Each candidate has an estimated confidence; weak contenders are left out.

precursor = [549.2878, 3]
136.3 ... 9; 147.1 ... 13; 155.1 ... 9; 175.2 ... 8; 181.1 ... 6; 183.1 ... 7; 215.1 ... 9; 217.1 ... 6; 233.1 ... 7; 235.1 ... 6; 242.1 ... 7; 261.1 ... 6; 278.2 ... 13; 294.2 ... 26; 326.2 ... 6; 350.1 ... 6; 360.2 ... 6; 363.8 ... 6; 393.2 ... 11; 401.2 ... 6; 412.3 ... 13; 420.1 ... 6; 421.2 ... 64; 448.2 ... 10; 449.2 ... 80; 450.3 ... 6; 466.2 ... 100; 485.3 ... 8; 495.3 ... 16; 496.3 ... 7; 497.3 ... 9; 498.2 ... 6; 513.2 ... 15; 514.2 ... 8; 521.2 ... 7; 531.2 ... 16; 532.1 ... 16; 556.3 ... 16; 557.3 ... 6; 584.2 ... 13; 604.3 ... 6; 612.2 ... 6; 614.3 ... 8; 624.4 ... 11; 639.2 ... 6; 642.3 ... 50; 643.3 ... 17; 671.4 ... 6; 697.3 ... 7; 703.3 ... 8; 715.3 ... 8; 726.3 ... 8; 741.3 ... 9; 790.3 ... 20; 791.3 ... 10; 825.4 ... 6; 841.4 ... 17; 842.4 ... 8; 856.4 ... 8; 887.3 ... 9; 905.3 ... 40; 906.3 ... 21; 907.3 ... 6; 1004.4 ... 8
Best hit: KLGLTEVDSM(ox)YVFK, secure
Share of listed intensity explained: 39% | Bond coverage: 11 of 13 | Protein match: Calsequestrin-1 (CASQ1, P31415) | Position in protein: 120-133 | Observed mass: 1644.842 Da
Assignments: y(1)+ (147.1) | y(2)+ (294.2) | y(3)+ (393.2) | y(4)+ (556.3) | y(5)+ (703.3) | y(6)+ (790.3) | y(7)+ (905.3) | y(8)+ (1004.4) | b(2)+ (242.1) | b(4)+ (412.3) | b(5)+ (513.2) | b(6)+ (642.3) | b(8)+ (856.4) | y(7)-H2O+ (887.3) | b(5)-H2O+ (495.3) | b(6)-H2O+ (624.4) | a(5)+ (485.3) | a(6)+ (614.3) | b(7)+ or b(13)-H2O++ (741.3) | y(4)+ iso1 (557.3) | b(6)+ iso1 (643.3) | y(6)+ iso1 (791.3) | y(7)+ iso1 (906.3)

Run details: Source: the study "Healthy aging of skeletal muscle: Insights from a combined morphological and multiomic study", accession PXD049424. Species sampled: Homo sapiens. Sample details: material: skeletal muscle biopsy; clinical group: healthy (no neuromuscular disorder); extract: whole tissue protein lysate, tryptic digest. The proteins were cleaved with trypsin. Instrument: Orbitrap Fusion Lumos, HCD. Expect fragment mass errors of up to 0.5 m/z.